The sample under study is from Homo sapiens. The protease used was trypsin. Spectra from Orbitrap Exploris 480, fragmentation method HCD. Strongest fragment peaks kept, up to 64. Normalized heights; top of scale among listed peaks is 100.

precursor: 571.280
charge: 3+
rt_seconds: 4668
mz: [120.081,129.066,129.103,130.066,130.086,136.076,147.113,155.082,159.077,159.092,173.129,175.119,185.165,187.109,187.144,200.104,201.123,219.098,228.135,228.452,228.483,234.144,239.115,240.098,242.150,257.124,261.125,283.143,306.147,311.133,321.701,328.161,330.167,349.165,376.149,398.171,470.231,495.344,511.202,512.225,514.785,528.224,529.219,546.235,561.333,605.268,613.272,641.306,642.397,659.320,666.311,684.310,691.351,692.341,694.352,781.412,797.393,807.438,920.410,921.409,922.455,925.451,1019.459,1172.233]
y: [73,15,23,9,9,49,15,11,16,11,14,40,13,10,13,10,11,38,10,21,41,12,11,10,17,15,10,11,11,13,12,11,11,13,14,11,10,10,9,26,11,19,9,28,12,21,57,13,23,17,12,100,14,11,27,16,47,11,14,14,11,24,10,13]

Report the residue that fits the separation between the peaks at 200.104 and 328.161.
The spacing of 128.057 matches glutamine (Q), whose residue mass is 128.059.

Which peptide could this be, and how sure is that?
QAQSMIQQLATYCAR
Confidence: 99%

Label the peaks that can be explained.
y_6: 684.310
y_5: 613.272
imm Y: 136.076
y_7: 797.393
y_1: 175.119
b_5: 546.235
y_4: 512.225
y_8: 925.451
b_5-H2O: 528.224
b_6: 659.320
internal-IQ: 242.150
internal-QQ: 257.124
b_3-NH3: 311.133
y_3: 349.165
b_6-H2O: 641.306
y_6-H2O: 666.311
b_4-NH3: 398.171
b_3: 328.161
b_2: 200.104

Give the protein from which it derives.
Probable ATP-dependent RNA helicase DDX56 (DDX56, Q9NY93), residues 97 to 111.

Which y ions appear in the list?
y1, y3, y4, y5, y6, y7 and y8.